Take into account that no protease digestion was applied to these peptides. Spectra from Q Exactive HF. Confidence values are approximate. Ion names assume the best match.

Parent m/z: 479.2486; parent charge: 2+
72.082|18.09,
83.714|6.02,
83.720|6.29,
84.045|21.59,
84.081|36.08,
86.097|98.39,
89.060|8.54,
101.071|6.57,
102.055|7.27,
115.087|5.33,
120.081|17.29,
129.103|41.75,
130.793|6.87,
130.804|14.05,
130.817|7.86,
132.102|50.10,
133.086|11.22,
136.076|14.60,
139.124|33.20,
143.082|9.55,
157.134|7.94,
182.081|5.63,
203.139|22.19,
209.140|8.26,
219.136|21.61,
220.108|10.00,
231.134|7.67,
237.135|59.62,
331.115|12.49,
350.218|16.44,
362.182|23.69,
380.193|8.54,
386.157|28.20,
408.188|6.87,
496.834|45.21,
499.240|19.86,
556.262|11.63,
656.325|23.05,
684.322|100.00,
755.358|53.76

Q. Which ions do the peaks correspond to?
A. 84.045: a1; 86.097: immonium L/I; 101.071: immonium Q; 115.087: int(AA-CO); 132.102: y1; 143.082: int(AA); 203.139: y2; 386.157: b3; 499.240: b4; 556.262: b5; 656.325: a6; 684.322: b6; 755.358: b7

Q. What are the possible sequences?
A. (pyro)-QHHLGQAAL
Estimated confidence: 0.99

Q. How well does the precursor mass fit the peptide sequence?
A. Against the calculated m/z of 479.2487, the error is -0.2 ppm.

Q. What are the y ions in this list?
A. y1 and y2.